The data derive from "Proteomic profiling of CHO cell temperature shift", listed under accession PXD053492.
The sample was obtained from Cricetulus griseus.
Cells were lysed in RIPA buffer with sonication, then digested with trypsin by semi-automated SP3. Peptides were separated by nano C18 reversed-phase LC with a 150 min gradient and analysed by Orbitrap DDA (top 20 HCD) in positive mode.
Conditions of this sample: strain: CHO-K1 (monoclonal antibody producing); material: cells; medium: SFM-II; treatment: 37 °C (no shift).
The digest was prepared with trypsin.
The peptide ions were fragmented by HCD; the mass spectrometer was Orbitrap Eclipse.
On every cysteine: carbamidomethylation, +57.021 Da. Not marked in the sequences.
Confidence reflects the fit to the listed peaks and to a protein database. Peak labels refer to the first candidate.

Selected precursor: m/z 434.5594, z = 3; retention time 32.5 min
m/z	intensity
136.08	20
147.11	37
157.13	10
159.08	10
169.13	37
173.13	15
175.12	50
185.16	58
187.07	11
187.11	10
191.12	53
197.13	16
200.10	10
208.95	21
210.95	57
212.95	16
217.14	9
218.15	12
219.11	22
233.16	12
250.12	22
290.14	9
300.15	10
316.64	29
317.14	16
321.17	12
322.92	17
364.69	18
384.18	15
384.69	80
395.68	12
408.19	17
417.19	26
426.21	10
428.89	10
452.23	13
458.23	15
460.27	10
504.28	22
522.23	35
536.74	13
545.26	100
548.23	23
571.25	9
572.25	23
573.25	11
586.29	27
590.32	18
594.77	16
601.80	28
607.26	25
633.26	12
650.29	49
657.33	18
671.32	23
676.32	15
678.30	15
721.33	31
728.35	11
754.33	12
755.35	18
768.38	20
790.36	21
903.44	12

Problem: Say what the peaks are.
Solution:
| m/z | ion |
|---|---|
| 175.12 | y1 +R |
| 290.14 | y2 +D |
| 548.23 | y4 +EE |
| 676.32 | y5 +K |
| 790.36 | y6 +N |
| 395.68 | y6(2+) |
| 903.44 | y7 +L |
| 452.23 | y7(2+) |
| 545.26 | y9(2+) +GE |
| 601.80 | y10(2+) +I |
| 536.74 | y9-NH3(2+) |
| 185.16 | a2 |
| 300.15 | IGE internal |

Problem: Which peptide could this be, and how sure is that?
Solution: VIGELNKEEDR (confidence 0.99)

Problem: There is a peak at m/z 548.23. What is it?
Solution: The identity of the m/z 548.23 peak is y4: the last 4 residues (EEDR), charge 1+.

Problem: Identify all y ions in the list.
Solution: y1, y2, y4, y5, y6, y7, y9 and y10.